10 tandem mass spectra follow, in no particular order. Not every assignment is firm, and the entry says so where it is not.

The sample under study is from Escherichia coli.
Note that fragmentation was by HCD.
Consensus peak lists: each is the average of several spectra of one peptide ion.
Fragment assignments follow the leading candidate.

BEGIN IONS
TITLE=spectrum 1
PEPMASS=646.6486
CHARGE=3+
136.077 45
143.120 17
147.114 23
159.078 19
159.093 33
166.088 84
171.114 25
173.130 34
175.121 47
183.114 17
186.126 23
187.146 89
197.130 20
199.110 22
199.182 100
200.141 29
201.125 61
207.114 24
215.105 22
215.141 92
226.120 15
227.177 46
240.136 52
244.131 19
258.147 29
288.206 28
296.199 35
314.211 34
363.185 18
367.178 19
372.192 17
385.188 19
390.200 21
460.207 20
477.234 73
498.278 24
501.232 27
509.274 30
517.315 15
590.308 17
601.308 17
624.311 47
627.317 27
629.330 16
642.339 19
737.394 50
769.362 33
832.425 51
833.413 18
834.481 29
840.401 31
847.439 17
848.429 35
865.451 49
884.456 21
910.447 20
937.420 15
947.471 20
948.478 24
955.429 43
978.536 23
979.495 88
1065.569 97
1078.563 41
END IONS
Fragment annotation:
y1	166.09
y7	769.36
y7(2+)	385.19
y8	840.40
y9	955.43
b2	258.15
b7	884.46
y9-18	937.42
b2-18	240.14
internal-DAGK	372.19
internal-PTWL	498.28
internal-PTWLE	627.32
W immonium	159.09
Sequence: EKPTWLEVDAGKMEGTF
How sure: probable, 90%
Next best: none found

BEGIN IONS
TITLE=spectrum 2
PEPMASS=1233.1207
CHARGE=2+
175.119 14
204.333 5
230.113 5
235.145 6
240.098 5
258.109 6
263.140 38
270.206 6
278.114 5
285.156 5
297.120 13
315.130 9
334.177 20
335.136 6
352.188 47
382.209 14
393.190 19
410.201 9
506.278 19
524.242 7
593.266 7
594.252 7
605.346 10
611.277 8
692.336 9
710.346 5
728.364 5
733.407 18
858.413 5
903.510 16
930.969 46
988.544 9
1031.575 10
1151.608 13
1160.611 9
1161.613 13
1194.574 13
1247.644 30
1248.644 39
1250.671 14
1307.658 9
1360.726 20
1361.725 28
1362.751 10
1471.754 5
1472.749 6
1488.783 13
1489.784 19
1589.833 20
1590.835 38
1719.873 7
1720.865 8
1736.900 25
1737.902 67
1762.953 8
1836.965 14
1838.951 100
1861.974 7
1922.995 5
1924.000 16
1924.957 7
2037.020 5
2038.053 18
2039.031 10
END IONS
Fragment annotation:
y1	175.12
y3	393.19
y4	506.28
y5	605.35
y6	733.41
y8	903.51
y9	1031.58
y10	1160.61
y11	1247.64
y12	1360.73
y13	1489.78
y14	1590.84
y15	1737.90
y16	1836.97
y17	1924.00
y18	2038.05
b2	258.11
b3	315.13
b7	728.36
y13-18	1471.75
y13-17	1472.75
y15-18	1719.87
y15-17	1720.87
b2-18	240.10
b3-18	297.12
b4-18	410.20
b5-18	524.24
b6-18	611.28
b7-18	710.35
b8-17	858.41
a2	230.11
internal-GIN	285.16
internal-SVF	334.18
y11 13C	1248.64
y12 13C	1361.73
y12 13C2	1362.75
y18 13C	2039.03
Sequence: EQGINSVFTQ(deam)LSEQGIQVLSMR
How sure: likely, 80%
Next best: EQGINSVFTQLSEQ(deam)GIQVLSMR (unlikely, 15%)
Localization is not certain.

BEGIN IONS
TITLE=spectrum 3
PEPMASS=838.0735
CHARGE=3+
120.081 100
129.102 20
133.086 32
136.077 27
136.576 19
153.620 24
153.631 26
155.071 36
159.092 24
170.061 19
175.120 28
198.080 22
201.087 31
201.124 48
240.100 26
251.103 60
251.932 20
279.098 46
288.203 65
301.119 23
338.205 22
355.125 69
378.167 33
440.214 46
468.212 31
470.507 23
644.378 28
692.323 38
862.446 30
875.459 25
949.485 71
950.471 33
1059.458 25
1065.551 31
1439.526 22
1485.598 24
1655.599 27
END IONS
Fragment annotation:
y1	175.12
y2	288.20
y5	644.38
y7	862.45
y8	949.49
b2	279.10
b3	378.17
a2	251.10
Y immonium	136.08
Sequence: DYVMQVIDATAENISSMLQDIR
How sure: probable, 90%
Next best: none found

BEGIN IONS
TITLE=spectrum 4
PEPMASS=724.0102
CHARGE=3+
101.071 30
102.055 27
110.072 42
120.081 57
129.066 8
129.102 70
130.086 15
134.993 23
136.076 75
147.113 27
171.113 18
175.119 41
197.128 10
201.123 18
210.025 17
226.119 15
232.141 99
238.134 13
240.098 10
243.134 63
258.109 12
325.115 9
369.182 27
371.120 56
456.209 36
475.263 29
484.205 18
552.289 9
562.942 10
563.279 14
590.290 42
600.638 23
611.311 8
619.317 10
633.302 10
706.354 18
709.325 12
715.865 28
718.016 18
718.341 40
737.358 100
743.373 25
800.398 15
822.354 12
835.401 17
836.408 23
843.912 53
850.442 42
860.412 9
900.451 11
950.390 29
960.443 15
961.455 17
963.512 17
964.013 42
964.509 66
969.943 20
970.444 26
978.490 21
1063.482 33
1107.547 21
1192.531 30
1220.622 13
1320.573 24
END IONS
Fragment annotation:
y1	175.12
y2	232.14
y4	475.26
y4(2+)	238.13
y5	590.29
y6	737.36
y6(2+)	369.18
y7	850.44
y8	978.49
y9	1107.55
y10	1220.62
y12(2+)	743.37
y13(2+)	800.40
y14(2+)	843.91
y15(2+)	900.45
b4	371.12
b5	484.21
b9	950.39
b10	1063.48
b11	1192.53
b12	1320.57
b17(2+)	969.94
y14-17(2+)	835.40
a5	456.21
prec-18(3+)	718.02
prec-17(3+)	718.34
internal-IS	201.12
internal-EQ-18	240.10
internal-IE	243.13
internal-EQ	258.11
Q immonium	101.07
E immonium	102.06
H immonium	110.07
F immonium	120.08
b17(2+) 13C	970.44
Sequence: E(pyro)SGDISNHQIEQIFDKDGR
How sure: confident, 99%
Next best: none found

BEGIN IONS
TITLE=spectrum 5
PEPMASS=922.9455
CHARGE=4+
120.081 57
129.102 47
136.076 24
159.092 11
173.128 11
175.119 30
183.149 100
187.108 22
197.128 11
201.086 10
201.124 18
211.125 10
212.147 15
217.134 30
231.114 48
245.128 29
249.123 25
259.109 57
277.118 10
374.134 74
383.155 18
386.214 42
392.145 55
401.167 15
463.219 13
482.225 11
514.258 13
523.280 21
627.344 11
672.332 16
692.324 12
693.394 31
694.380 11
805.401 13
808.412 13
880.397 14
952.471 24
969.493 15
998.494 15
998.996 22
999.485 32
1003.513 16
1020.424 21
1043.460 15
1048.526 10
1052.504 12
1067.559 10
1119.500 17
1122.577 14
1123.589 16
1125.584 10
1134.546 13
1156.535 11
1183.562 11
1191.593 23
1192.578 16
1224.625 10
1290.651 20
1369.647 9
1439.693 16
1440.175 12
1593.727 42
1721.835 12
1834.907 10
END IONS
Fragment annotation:
y1	175.12
y3	386.21
y4	523.28
y6	693.39
y7	808.41
y13	1593.73
y14	1721.84
y15	1834.91
y16(2+)	999.49
b2	259.11
b3	374.13
b17(2+)	1048.53
a2	231.11
internal-DDGI	401.17
F immonium	120.08
Y immonium	136.08
W immonium	159.09
Sequence: E(pyro)FDVPLLPFFM(ox)EEVYLKPQWMQDDGIHPNR
How sure: probable, 90%
Next best: none found

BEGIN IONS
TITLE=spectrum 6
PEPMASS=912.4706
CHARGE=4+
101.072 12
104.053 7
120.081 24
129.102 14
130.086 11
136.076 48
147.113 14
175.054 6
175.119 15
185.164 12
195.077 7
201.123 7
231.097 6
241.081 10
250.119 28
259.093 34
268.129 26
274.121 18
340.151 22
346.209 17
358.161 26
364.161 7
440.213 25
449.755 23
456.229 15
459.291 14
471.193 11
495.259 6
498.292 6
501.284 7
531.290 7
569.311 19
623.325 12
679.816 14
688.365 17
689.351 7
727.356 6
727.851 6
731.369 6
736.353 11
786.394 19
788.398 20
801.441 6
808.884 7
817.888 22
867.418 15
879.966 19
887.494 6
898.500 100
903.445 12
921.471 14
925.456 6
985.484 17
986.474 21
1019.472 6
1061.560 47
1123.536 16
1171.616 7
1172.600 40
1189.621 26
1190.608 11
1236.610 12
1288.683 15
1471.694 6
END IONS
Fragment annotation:
y1	147.11
y3	346.21
y4	459.29
y6	688.37
y7	801.44
y8	898.50
y8(2+)	449.76
y9	1061.56
y9(2+)	531.29
y10	1189.62
y11	1288.68
b2	259.09
b3	358.16
b8	1019.47
b12(2+)	679.82
b13	1471.69
b13(2+)	736.35
b14(2+)	817.89
b15(2+)	867.42
b20(2+)	1123.54
y1-18	129.10
y1-17	130.09
y10-18	1171.62
y10-17	1172.60
b2-18	241.08
b3-18	340.15
b4-18	471.19
b13-18(2+)	727.36
b13-17(2+)	727.85
b14-18(2+)	808.88
a2	231.10
internal-PLND	440.21
internal-PSTLV	498.29
Q immonium	101.07
M immonium	104.05
Y immonium	136.08
y10 13C	1190.61
Sequence: EEVMLTC(cam)RPGNALYVINPSTLVQYPLNDIAQK
How sure: confident, 99%
Next best: none found

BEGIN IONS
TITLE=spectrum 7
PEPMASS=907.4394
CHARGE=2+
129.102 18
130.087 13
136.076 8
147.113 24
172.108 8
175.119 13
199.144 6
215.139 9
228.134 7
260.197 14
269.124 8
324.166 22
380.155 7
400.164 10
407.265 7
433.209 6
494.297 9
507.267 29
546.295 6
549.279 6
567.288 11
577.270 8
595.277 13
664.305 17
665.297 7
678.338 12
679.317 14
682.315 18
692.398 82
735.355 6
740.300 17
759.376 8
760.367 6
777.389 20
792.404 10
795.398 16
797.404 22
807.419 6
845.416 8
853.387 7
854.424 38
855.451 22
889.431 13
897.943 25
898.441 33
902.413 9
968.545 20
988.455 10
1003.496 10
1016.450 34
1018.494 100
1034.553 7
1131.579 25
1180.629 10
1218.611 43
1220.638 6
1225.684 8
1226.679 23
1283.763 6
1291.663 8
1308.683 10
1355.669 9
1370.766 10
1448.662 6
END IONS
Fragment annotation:
y1	175.12
y5	507.27
y7	679.32
y8	792.40
y10	1018.49
y11	1131.58
y12	1218.61
y13	1355.67
y13(2+)	678.34
a2	215.14
prec-18(2+)	898.44
Sequence: ELTN(deam)HSLPEIGDAFGGR
How sure: confident, 99%
Next best: none found

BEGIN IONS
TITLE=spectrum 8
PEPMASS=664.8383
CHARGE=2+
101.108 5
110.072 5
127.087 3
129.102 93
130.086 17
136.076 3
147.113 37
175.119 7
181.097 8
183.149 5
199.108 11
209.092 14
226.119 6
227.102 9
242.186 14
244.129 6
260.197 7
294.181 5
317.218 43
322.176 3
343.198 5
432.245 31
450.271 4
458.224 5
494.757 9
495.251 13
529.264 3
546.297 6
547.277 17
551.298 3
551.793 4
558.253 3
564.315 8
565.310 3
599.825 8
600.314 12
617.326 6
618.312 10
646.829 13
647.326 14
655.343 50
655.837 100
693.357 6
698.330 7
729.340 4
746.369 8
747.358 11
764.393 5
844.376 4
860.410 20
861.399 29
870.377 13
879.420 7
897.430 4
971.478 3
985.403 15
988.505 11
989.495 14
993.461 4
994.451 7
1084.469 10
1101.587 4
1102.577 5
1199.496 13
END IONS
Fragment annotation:
y1	147.11
y2	260.20
y3	317.22
y4	432.25
y5	547.28
y6	618.31
y7	747.36
y8	861.40
y9	989.50
y9(2+)	495.25
y10	1102.58
y10(2+)	551.79
y11(2+)	600.31
b2	227.10
b8	897.43
y1-18	129.10
y1-17	130.09
y2-18	242.19
y7-18	729.34
y8-17	844.38
y9-18	971.48
b2-18	209.09
b3-18	322.18
b4-18	450.27
b5-18	564.32
b5-17	565.31
b6-18	693.36
b7-18	764.39
b8-18	879.42
b9-18	994.45
a2	199.11
prec-18(2+)	655.84
K immonium	101.11
Sequence: EPIKNEAN(deam)N(deam)GLK
How sure: confident, 99%
Next best: none found

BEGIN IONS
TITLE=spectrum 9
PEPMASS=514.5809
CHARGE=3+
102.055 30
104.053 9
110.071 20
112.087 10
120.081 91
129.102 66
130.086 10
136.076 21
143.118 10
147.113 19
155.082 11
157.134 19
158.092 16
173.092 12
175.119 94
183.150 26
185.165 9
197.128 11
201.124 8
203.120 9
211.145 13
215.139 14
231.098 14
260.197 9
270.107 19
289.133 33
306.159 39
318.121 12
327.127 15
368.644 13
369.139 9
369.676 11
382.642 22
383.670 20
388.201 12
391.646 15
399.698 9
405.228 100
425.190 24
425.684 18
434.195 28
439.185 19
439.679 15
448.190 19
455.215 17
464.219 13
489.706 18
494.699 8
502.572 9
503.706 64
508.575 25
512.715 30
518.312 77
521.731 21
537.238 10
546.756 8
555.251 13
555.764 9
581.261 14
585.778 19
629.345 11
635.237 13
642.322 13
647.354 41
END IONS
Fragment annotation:
y1	175.12
y2	306.16
y3	405.23
y3(2+)	203.12
y4	518.31
y5	647.35
y8(2+)	521.73
y9(2+)	585.78
y10(2+)	642.32
b5(2+)	327.13
b6(2+)	391.65
b7(2+)	448.19
b8(2+)	512.72
y1-17	158.09
y2-17	289.13
y3-17	388.20
y5-18	629.35
b5-18	635.24
b5-18(2+)	318.12
b6-18(2+)	382.64
b7-18(2+)	439.19
b7-17(2+)	439.68
b8-18(2+)	503.71
a1	102.06
a2	231.10
prec-18(3+)	508.58
M immonium	104.05
R-17 immonium	112.09
Sequence: EELKDELEIVMR with a potassium ion in place of a proton (+37.956 Da); the site is not settled
How sure: confident, 99%
Next best: none found

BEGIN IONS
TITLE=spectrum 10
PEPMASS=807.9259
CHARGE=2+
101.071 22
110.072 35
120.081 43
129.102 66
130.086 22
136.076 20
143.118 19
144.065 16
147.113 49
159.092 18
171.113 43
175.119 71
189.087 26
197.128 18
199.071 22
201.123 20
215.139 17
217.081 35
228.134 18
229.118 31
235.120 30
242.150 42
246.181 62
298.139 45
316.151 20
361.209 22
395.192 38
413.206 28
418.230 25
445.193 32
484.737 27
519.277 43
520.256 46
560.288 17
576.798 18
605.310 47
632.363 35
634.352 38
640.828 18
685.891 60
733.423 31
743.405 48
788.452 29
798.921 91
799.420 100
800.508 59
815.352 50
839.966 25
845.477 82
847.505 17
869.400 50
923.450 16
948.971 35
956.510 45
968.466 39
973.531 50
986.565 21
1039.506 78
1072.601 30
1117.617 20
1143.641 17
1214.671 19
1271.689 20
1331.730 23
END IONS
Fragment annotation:
y1	175.12
y7	800.51
y9	986.57
y11	1214.67
y12(2+)	685.89
y13(2+)	743.41
b7	815.35
a2	217.08
prec-18(2+)	798.92
prec-17(2+)	799.42
Sequence: EDRDIADNIATILR
How sure: probable, 90%
Next best: none found